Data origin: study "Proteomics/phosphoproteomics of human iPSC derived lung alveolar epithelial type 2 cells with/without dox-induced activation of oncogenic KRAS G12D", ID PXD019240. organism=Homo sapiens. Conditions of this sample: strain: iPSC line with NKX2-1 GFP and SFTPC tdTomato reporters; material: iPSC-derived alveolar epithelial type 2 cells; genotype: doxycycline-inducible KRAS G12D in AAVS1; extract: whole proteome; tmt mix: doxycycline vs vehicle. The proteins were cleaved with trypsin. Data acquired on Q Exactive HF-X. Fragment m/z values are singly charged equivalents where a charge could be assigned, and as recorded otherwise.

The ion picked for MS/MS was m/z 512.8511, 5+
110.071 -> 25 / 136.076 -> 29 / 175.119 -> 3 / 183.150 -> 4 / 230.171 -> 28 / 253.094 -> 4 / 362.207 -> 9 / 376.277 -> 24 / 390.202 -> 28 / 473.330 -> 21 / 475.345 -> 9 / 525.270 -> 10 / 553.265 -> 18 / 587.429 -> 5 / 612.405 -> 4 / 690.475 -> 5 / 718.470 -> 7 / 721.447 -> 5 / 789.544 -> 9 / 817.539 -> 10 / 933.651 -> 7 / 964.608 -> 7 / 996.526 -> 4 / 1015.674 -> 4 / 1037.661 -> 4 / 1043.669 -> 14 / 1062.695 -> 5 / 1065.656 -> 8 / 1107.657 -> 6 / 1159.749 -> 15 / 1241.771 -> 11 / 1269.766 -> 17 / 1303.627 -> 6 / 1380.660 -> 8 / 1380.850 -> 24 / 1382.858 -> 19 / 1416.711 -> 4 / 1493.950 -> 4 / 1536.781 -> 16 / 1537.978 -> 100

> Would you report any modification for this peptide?
Yes, report a TMT 6/10/11-plex tag on the N-terminus, carbamidomethylation on C1, carbamidomethylation on C10, carbamidomethylation on C13 and a TMT 6/10/11-plex tag on K16.

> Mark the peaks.
y(1) +K[+229.1629]: 376.277
y(2) +V: 475.345
y(3) +H: 612.405
y(6) +HSC[+57.0215]: 996.526
y(8) +FC[+57.0215]: 1303.627
y(9) +L: 1416.711
b(1) +[+229.1629]-C[+57.0215]: 390.202
b(2) +Y: 553.265
a(1): 362.207
a(2): 525.270
imm H: 110.071
imm Y: 136.076
cleaved tag: 230.171

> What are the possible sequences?
1. [+229.1629]-C[+57.0215]YPLEDHLFC[+57.0215]HSC[+57.0215]HVK[+229.1629]: 0.99

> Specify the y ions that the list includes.
y1, y2, y3, y6, y8 and y9.

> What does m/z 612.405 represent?
m/z 612.405 represents y(3), namely the last 3 residues (HVK), charge 1+.

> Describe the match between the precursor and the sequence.
Calculated m/z 512.8518 implies an error of -1.4 ppm.